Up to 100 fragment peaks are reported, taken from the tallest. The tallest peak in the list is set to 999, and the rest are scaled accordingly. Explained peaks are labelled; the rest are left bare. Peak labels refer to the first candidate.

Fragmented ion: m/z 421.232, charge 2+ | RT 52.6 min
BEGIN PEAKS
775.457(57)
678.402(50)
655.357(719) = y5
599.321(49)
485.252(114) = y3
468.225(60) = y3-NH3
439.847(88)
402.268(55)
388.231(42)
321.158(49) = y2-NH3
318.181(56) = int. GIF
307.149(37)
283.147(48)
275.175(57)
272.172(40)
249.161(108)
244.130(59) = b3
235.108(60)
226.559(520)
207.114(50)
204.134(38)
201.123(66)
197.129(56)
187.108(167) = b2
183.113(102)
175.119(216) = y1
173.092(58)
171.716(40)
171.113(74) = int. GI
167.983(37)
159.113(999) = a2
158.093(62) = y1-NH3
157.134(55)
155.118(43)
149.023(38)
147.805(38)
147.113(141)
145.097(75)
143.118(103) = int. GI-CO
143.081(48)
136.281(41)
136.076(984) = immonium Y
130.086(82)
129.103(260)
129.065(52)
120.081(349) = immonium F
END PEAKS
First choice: SVGIFYR [50%]
Measured neutral mass: 840.449 Da

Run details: Biological source: Fervidobacterium changbaicum. Sample details: strain: CBS-1; genome: CP026721. The digest was prepared with trypsin. MS used: Orbitrap Exploris 480.